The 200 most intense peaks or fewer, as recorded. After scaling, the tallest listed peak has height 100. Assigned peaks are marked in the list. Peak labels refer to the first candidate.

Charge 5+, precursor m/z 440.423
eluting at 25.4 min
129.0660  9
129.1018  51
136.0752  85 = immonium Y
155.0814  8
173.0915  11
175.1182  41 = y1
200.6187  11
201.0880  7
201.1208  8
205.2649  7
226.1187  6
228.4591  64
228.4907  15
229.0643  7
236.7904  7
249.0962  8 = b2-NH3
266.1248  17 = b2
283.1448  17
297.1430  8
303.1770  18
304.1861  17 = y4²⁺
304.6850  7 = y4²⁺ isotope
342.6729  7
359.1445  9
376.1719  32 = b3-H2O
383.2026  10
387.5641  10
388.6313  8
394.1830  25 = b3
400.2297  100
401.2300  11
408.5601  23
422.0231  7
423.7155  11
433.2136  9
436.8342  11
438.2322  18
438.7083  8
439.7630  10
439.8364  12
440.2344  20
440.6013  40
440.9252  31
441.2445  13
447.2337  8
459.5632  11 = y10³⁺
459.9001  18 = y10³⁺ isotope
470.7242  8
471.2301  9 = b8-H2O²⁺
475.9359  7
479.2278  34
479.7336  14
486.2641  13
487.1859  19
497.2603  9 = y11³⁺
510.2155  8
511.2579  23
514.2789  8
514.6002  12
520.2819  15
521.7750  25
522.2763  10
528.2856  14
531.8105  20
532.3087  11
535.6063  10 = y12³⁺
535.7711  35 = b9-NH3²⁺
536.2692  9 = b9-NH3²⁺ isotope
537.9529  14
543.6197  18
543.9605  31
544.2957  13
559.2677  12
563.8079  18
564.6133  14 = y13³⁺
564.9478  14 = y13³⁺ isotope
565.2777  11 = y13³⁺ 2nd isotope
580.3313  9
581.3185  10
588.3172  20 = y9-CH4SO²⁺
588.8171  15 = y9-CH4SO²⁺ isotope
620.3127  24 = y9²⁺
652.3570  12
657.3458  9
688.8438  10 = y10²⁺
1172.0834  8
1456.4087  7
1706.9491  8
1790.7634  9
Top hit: HQQLSDLHKQNM[Oxidation]DIYRR (confident, 99%)
Monoisotopic mass: 2197.0811 Da
Intensity explained: 30%
Cleavages seen: 9 of 16
Source protein: RNA-binding protein 5 (RBM5, P52756)
Position in protein: 665-681
Precursor neutral mass: 2197.079 Da
Order taken from the database: H1-Q2, K9-D13, I14-R16

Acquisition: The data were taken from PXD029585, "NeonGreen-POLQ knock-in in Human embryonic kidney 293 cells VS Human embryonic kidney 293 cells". Species: Homo sapiens. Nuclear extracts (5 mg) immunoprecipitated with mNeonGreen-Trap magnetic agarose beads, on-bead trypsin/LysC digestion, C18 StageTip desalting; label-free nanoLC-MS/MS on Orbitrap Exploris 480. Recorded for this sample: strain: HEK-293T; material: nuclear extract; extract: mNeonGreen-Trap immunoprecipitation. The protease used was trypsin. These are HCD spectra acquired on Orbitrap Exploris 480.